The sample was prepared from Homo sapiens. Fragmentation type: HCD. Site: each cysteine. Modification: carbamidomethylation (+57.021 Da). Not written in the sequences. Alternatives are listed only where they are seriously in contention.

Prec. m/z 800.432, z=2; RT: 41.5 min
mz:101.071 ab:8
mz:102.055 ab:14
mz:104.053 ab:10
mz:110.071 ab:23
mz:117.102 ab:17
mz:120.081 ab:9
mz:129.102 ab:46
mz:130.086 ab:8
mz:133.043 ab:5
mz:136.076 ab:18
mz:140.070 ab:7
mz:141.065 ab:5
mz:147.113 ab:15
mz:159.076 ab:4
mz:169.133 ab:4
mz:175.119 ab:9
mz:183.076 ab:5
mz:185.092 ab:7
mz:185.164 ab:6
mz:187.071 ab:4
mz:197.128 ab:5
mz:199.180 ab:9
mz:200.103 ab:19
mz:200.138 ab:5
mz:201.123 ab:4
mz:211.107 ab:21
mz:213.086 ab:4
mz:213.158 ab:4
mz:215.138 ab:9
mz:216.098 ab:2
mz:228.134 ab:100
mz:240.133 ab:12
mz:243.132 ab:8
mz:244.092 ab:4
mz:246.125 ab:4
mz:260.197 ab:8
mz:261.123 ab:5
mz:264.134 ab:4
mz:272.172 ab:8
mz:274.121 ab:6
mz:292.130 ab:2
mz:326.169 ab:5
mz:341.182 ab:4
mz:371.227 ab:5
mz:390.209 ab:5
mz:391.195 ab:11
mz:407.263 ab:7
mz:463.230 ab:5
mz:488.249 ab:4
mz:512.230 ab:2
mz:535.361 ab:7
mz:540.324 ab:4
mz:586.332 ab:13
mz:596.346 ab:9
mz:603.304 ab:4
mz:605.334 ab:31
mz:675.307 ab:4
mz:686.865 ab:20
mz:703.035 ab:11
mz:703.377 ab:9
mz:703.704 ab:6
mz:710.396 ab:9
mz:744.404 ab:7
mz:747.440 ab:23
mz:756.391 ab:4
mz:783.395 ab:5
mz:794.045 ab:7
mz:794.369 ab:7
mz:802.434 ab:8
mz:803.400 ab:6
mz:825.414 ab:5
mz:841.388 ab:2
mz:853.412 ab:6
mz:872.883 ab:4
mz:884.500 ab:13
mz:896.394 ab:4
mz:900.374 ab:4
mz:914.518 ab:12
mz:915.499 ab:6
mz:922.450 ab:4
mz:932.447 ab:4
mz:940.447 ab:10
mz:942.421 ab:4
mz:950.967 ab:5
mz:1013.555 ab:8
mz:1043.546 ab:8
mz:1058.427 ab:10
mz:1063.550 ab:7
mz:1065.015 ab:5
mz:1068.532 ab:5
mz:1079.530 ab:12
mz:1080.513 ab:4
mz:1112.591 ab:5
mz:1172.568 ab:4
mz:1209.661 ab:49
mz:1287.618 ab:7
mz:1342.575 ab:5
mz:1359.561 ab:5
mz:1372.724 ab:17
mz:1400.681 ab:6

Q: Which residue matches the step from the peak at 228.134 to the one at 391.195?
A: The two peaks differ by 163.061; this matches tyrosine (Y), residue mass 163.063.

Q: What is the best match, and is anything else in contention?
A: VQYPVEHPDKFLK
Match probability: 99%

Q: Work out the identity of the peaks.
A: 228.134 [b2+] | 1209.661 [y10+] | 129.102 [y1-H2O+] | 605.334 [y10++] | 747.440 [y6+] | 110.071 [imm H] | 211.107 [b2-NH3+] | 686.865 [y11++] | 136.076 [imm Y] | 1372.724 [y11+] | 147.113 [y1+] | 102.055 [imm E] | 884.500 [y7+] | 391.195 [b3+] | 120.081 [imm F] | 101.071 [imm Q] | 130.086 [y1-NH3+] | 260.197 [y2+] | 535.361 [y4+] | 185.092 [int(PD-CO)] | 407.263 [y3+] | 853.412 [b7+] | 197.128 [int(PV)] | 326.169 [int(PVE)] | 463.230 [int(PVEH)] | 261.123 [int(YP)] | 200.138 [a2+] | 213.086 [int(PD)] | 264.134 [int(QY-CO)] | 341.182 [int(PDK)] | 169.133 [int(PV-CO)] | 488.249 [b4+] | 675.307 [int(PVEHPD)] | 292.130 [int(QY)]

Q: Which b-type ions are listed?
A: b2, b3, b4 and b7.

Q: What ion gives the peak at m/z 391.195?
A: m/z 391.195 = b3+; the first 3 residues (VQY), charge 1+.

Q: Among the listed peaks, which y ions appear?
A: y1, y2, y3, y4, y6, y7, y10 and y11.